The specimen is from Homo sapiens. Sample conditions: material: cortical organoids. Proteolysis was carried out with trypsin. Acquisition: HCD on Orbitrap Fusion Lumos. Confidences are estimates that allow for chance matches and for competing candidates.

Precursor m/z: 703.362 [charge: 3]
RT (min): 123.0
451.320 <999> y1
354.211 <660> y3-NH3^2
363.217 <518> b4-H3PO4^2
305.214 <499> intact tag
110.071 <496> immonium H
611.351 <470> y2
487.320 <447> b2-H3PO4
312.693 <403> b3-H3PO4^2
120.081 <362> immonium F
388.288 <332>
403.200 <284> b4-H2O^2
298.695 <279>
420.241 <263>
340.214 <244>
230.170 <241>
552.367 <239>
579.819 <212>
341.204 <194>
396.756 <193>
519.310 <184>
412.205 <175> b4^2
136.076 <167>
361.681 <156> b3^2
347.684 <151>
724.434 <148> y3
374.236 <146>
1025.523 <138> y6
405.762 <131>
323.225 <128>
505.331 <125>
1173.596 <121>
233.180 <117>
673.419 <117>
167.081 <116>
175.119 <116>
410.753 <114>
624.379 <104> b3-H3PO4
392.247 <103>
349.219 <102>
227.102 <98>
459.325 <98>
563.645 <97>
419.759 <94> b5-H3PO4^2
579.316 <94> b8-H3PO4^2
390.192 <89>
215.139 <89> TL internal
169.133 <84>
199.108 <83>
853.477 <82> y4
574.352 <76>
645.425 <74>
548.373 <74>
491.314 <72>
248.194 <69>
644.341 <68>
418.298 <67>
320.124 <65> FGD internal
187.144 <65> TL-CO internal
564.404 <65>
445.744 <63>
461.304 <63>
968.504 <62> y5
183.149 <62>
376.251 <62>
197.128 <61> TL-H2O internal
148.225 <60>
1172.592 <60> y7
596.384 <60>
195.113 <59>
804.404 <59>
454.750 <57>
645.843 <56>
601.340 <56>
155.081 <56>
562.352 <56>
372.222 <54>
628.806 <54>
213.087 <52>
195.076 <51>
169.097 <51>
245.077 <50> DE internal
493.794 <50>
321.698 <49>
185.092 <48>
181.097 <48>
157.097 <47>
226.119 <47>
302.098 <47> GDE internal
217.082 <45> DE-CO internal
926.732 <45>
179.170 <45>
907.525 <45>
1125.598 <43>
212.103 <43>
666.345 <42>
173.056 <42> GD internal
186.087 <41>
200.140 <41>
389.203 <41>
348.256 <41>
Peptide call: (tmtpro)-S(ph)LHTLFGDELC(cam)K(tmtpro) 0.70; alternatively (tmtpro)-SLHT(ph)LFGDELC(cam)K(tmtpro) 0.25
Source protein: Albumin (ALB, P02769); Residues: 89-100; Organism: Bos taurus; Precursor neutral mass: 2107.064 Da